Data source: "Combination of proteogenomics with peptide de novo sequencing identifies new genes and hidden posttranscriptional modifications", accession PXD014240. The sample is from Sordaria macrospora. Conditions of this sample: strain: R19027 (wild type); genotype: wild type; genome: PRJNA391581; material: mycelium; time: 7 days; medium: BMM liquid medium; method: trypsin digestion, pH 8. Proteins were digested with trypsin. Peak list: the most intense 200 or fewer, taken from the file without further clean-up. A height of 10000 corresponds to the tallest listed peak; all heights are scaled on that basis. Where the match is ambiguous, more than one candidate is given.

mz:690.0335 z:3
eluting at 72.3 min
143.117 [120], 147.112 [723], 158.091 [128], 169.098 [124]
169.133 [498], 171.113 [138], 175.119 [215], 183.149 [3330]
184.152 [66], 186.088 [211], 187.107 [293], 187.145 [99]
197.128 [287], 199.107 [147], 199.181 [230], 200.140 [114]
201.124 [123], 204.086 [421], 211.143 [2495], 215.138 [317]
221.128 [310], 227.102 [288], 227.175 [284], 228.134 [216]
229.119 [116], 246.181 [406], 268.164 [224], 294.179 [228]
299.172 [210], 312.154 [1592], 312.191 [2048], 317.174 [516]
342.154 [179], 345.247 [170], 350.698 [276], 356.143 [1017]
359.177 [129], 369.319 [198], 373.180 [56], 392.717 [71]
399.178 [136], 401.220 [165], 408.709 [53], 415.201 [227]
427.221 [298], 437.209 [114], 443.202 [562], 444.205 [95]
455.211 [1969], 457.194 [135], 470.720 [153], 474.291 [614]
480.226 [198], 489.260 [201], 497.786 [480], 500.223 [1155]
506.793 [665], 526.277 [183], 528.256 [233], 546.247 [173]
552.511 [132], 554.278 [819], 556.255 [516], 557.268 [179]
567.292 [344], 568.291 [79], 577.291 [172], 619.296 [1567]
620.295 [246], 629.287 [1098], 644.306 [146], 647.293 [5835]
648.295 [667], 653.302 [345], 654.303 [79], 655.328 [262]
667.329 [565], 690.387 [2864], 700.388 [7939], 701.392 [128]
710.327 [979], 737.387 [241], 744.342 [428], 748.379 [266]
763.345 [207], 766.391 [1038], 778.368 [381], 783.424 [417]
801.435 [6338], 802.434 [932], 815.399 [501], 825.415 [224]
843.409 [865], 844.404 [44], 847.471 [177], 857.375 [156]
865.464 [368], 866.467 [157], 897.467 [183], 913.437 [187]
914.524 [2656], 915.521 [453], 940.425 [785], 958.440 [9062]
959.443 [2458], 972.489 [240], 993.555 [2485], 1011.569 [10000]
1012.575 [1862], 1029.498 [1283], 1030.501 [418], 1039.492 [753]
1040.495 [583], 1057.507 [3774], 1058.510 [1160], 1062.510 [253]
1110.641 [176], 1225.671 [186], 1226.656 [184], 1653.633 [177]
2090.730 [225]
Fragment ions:
y1 147.112
internal PV-CO 169.133
internal TP-CO 171.113
internal PL-CO 183.149
internal PL-CO isotope 184.152
internal LT-CO 187.145
internal PV 197.128
internal TP 199.107
internal EV-CO 201.124
internal PL 211.143
internal LT 215.138
a2 221.128
internal PE 227.102
internal EV 229.119
y2 246.181
internal PLT-H2O 294.179
internal PVD 312.154
internal PLT 312.191
internal FGH 342.154
y3 345.247
y6 2+ 350.698
internal PEE 356.143
internal FGHG 399.178
y7 2+ 401.220
b4 443.202
b4 isotope 444.205
internal PEEV 455.211
internal TPEE 457.194
b9-H2O 2+ 470.720
y4 474.291
b5 500.223
internal PEEVV 554.278
a6 619.296
a6 isotope 620.295
b6-H2O 629.287
b6 647.293
b6 isotope 648.295
internal PLTPEE 667.329
y6 700.388
y6 isotope 701.392
b7 744.342
y7-H2O 783.424
y7 801.435
y7 isotope 802.434
b8 843.409
b8 isotope 844.404
y8 914.524
y8 isotope 915.521
b9-H2O 940.425
b9 958.440
b9 isotope 959.443
y9-H2O 993.555
y9 1011.569
y9 isotope 1012.575
b10-H2O 1039.492
b10-H2O isotope 1040.495
b10 1057.507
b10 isotope 1058.510
y10 1110.641
y11 1225.671
Sequences that fit: {"TFGHGFPVDVPLTPEEVVK": "99%"}
Modified residues: none | Error: +5.3 ppm | Matched intensity: 81% | Backbone bonds with an ion: 14 of 18 | Organism: Sordaria macrospora | Measured neutral mass: 2067.079 Da | Order not fixed by the main ion series: T1-H4, P14-E15